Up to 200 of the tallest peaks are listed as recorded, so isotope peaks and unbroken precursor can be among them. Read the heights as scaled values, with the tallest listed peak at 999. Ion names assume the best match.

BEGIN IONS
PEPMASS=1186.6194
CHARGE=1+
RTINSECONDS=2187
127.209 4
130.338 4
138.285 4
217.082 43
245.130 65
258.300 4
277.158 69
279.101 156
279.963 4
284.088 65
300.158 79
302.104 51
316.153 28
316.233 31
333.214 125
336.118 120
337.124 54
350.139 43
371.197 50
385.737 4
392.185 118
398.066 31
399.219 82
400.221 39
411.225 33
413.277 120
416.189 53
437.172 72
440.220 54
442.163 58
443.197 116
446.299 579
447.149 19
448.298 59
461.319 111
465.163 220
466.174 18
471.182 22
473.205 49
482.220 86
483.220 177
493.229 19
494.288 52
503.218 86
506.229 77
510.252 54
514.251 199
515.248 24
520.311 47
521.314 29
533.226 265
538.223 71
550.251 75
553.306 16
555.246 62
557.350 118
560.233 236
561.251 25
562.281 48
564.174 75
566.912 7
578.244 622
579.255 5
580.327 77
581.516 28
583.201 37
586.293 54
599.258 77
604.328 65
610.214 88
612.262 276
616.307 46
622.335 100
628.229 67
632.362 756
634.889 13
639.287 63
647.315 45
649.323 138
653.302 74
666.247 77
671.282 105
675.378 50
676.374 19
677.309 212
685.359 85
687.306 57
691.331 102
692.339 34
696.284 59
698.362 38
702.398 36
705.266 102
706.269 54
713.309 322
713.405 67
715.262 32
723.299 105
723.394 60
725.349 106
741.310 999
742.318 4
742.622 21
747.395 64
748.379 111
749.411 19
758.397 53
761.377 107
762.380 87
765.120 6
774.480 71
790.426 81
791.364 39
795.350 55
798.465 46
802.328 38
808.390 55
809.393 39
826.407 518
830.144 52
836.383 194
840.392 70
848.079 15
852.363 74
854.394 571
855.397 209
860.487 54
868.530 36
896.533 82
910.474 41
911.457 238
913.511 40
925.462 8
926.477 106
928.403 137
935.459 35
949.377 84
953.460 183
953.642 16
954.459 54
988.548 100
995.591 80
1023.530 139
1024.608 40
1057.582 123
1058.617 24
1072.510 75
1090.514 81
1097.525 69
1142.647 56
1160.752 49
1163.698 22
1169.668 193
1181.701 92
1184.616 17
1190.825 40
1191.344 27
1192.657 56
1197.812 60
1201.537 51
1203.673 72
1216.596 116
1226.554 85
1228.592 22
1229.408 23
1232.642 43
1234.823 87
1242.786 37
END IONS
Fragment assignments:
| m/z | ion |
|---|---|
| 333.214 | y3 +VSK |
| 446.299 | y4 +L |
| 632.362 | y6 +GE |
| 747.395 | y7 +D |
| 1023.530 | y9 +IY |
| 277.158 | b2 +YI |
| 440.220 | b3 +Y |
| 555.246 | b4 +D |
| 612.262 | b5 +G |
| 741.310 | b6 +E |
| 854.394 | b7 +L |
| 953.460 | b8 +V |
| 723.299 | b6-H2O |
| 836.383 | b7-H2O |
| 935.459 | b8-H2O |
| 713.309 | a6 |
| 826.407 | a7 |
| 925.462 | a8 |
| 284.088 | DGE-H2O internal |
| 300.158 | GEL internal |
| 302.104 | DGE internal |
| 336.118 | YDG internal |
| 392.185 | IYD internal |
| 399.219 | GELV internal |
| 465.163 | YDGE internal |
| 337.124 | YDG internal iso1 |
| 400.221 | GELV internal iso1 |
| 466.174 | YDGE internal iso1 |
| 742.318 | b6 iso1 |
| 855.397 | b7 iso1 |
| 954.459 | b8 iso1 |
Candidate peptides: {"YIYDGELVSK": "99%"}
Modifications: none
Chemical formula: C55H83N11O18
Error: +17.2 ppm
Intensity explained: 39%
From protein: UDP-N-acetylglucosamine transporter (SLC35A3, Q9Y2D2)
Position in protein: 224-233
Species: Homo sapiens
Neutral mass: 1185.612 Da
Order taken from the database: S9-K10

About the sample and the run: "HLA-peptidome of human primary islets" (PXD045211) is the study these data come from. Species: Homo sapiens. Sample conditions: material: pancreatic islets; clinical group: non-diabetic donor; treatment: none (untreated); extract: HLA class I-bound peptides (W6/32 immunoprecipitation). Keep in mind that nobody digested this sample with a protease before measuring it. The measurements were made on timsTOF SCP.